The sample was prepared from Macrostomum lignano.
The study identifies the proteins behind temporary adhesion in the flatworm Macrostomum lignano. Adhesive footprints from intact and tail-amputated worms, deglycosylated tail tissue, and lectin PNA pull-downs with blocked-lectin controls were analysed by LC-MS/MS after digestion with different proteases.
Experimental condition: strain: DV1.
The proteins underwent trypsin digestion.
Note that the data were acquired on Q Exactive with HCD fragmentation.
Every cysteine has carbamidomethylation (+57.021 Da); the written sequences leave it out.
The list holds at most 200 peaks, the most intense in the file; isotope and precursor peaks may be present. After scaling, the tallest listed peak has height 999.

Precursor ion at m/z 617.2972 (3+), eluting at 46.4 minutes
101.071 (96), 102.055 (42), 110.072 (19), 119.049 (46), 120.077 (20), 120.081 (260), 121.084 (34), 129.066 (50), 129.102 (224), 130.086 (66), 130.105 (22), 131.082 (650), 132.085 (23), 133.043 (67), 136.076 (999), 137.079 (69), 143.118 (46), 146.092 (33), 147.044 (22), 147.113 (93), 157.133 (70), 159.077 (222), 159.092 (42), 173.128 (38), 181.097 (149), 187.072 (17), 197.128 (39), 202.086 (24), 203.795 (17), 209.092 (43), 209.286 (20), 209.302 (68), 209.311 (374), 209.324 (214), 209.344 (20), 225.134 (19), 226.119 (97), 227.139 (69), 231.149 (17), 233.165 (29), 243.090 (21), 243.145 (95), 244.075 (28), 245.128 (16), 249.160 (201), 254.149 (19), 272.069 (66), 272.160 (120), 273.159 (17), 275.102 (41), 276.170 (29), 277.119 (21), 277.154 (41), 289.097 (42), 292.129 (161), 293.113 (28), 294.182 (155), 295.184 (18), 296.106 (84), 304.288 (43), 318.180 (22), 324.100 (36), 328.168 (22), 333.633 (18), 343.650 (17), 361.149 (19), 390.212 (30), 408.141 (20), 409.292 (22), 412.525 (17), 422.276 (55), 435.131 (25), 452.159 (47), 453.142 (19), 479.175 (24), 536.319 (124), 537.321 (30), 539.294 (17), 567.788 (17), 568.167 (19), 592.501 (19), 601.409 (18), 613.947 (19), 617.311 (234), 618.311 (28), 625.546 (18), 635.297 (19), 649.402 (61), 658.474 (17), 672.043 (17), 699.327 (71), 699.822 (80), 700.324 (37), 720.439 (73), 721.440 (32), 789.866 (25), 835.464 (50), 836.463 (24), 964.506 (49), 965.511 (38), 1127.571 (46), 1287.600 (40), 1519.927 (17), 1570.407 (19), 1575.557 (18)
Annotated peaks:
- 147.113: y1+
- 294.182: y2+
- 422.276: y3+
- 536.319: y4+
- 649.402: y5+
- 720.439: y6+
- 835.464: y7+
- 964.506: y8+
- 1127.571: y9+
- 1287.600: y10+
- 789.866: y12++
- 159.077: b2+
- 272.160: b3+
- 129.102: y1-H2O+
- 130.086: y1-NH3+
- 276.170: y2-H2O+
- 277.154: y2-NH3+
- 635.297: y10-H2O++
- 699.327: y11-H2O++
- 699.822: y11-NH3++
- 254.149: b3-H2O+
- 131.082: a2+
- 187.072: internal DA
- 243.145: internal NK
- 275.102: internal YE-H2O
- 289.097: internal QC
- 292.129: internal YQ
- 293.113: internal YE
- 296.106: internal CY-CO
- 324.100: internal CY
- 390.212: internal NKF
- 408.141: internal YED
- 435.131: internal CYE-H2O
- 452.159: internal YQC
- 453.142: internal CYE
- 479.175: internal YEDA
- 568.167: internal CYED
- 101.071: imm Q
- 102.055: imm E
- 120.081: imm F
- 133.043: imm C(cam)
- 136.076: imm Y
- 121.084: imm F iso1
- 130.105: y1-H2O+ iso1
- 132.085: a2+ iso1
- 137.079: imm Y iso1
- 295.184: y2+ iso1
- 537.321: y4+ iso1
- 700.324: y11-NH3++ iso1
- 721.440: y6+ iso1
- 836.463: y7+ iso1
- 965.511: y8+ iso1
Candidates:
* SALYQCYEDAINKFK (confident)
Modified residues: only the fixed ones; Precursor mass error: -1.0 ppm; Intensity explained: 65%; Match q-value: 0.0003; Measured neutral mass: 1848.870 Da